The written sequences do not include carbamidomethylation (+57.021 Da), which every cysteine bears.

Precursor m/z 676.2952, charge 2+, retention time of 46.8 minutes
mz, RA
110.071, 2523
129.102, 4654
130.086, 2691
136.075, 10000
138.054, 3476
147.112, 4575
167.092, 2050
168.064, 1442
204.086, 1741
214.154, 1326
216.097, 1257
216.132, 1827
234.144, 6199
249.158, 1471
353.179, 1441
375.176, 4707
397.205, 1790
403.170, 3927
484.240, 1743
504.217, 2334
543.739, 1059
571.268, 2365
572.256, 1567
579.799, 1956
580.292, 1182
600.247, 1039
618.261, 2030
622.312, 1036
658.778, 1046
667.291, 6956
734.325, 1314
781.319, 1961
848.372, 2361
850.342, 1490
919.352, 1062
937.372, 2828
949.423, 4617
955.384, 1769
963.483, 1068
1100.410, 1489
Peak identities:
147.112,y1
234.144,y2
397.205,y3
484.240,y4
571.268,y5
734.325,y6
848.372,y7
949.423,y8
543.739,y9++
572.256,y10++
403.170,b4
504.217,b5
618.261,b6
781.319,b7
955.384,b9
129.102,y1-H2O
130.086,y1-NH3
216.132,y2-H2O
600.247,b6-H2O
850.342,b8-H2O
937.372,b9-H2O
375.176,a4
667.291,p-H2O++
216.097,int(TN)
110.071,imm(H)
136.075,imm(Y)
Peptide: [Gln->pyro-Glu]-QPGHTNYSSYSK, firm
Calculated monoisotopic mass: 1350.5840 Da | Mass error: -6.1 ppm | Intensity explained: 79% | Protein match: Retinoic acid-induced protein 1 (RAI1, Q7Z5J4) | Residues: 1525-1536 | Measured neutral mass: 1350.576 Da

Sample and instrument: The origin of the sample is Homo sapiens. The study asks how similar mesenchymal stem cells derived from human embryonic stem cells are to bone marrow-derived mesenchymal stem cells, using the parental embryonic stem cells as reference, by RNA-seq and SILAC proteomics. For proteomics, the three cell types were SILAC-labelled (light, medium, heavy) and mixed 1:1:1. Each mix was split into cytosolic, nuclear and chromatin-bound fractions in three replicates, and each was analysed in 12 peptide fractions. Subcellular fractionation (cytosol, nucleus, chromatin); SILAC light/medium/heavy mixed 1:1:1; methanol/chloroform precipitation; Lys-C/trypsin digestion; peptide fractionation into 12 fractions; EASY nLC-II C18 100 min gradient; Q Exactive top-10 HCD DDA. Sample conditions: material: cultured cells; method: SILAC triplex (light, medium, heavy), Q Exactive HCD DDA; mixed cell types: embryonic stem cells, embryonic stem cell-derived MSC, bone marrow-derived MSC; extract: chromatin-bound protein fraction; fraction: 11. The digestion used trypsin. Fragmentation was carried out by HCD.